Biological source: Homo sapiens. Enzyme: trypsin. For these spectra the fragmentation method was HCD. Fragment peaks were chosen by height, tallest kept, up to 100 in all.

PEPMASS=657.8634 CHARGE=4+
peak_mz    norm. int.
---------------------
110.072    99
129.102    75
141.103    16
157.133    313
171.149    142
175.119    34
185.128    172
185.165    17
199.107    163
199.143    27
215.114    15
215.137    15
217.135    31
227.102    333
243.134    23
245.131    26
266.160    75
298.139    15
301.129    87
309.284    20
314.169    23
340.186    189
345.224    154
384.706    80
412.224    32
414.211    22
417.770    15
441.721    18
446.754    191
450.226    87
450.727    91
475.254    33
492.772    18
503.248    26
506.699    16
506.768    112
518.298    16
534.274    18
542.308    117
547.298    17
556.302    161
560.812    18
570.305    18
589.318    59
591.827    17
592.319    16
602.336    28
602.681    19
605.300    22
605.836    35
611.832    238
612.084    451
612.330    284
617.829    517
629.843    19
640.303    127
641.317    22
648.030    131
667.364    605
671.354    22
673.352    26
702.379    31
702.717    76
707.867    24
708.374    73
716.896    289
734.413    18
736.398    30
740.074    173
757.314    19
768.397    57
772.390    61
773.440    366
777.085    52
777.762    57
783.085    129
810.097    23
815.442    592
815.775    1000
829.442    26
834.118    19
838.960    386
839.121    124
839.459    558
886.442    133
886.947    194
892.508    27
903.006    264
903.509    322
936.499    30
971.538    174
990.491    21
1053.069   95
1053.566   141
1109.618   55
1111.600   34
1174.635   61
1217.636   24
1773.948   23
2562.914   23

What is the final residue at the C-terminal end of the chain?
The residue is arginine (R).

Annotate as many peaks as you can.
{"175.119": "y1+ +R", "345.224": "y3+ +IG", "736.398": "y6+ +VYE", "892.508": "y7+ +R", "446.754": "y7++", "560.812": "y9++ +ID", "589.318": "y10++ +G", "617.829": "y11++ +G", "412.224": "y11+++", "667.364": "y12++ +V", "716.896": "y13++ +V", "773.440": "y14++ +L", "838.960": "y15++ +M", "903.006": "y16++ +K", "602.336": "y16+++", "971.538": "y17++ +H", "648.030": "y17+++", "1053.069": "y18++ +Y", "702.379": "y18+++", "1109.618": "y19++ +L", "740.074": "y19+++", "783.085": "y20+++ +E", "815.442": "y21+++ +P", "611.832": "y21++++", "839.121": "y22+++ +A", "185.128": "b2+ +IA", "215.114": "y2-NH3+", "990.491": "y8-NH3+", "1217.636": "y11-NH3+", "157.133": "a2+", "171.149": "int(VV-CO)", "199.107": "int(PE-CO)", "199.143": "int(VV)", "215.137": "int(EL-CO)", "217.135": "int(ML-CO)", "227.102": "int(PE)", "243.134": "int(EL)", "245.131": "int(ML)", "266.160": "int(HK)", "298.139": "int(APE)", "301.129": "int(YH)", "340.186": "int(PEL)", "414.211": "int(LYH)", "503.248": "int(PELY)", "542.308": "int(LYHK)", "110.072": "immonium H", "612.084": "y21++++ isotope", "612.330": "y21++++ 2nd isotope", "702.717": "y18+++ isotope", "815.775": "y21+++ isotope", "839.459": "y15++ isotope", "903.509": "y16++ isotope", "1053.566": "y18++ isotope"}

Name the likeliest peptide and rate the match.
IAPELYHKMLVVGGIDRVYEIGR (confidence 99%)